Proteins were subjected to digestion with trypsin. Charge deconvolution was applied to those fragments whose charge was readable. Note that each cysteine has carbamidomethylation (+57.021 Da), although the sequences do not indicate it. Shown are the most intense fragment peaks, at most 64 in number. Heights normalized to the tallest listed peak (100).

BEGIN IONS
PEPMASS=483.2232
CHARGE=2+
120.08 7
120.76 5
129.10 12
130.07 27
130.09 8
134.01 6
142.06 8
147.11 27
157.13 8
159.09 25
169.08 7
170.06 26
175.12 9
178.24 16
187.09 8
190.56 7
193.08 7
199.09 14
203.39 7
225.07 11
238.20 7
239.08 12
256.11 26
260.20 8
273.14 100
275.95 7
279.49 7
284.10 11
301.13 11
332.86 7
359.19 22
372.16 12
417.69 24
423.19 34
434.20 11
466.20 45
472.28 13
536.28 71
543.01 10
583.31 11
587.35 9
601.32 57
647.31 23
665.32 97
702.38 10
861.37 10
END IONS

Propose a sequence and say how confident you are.
NWELM(ox)EK (very likely); else NWEIM(ox)EK (long shot)
Leucine and isoleucine cannot be told apart here.

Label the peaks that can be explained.
147.11: y1, 423.19: y3, 536.28: y4, 665.32: y5, 301.13: b2, 129.10: y1-H2O, 130.09: y1-NH3, 472.28: y4-CH4SO, 601.32: y5-CH4SO, 647.31: y5-H2O, 417.69: y6-NH3^2+, 284.10: b2-NH3, 273.14: a2, 159.09: immonium W

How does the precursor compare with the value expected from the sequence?
Expected m/z 483.2235; deviation -0.6 ppm.

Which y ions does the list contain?
y1, y3, y4 and y5.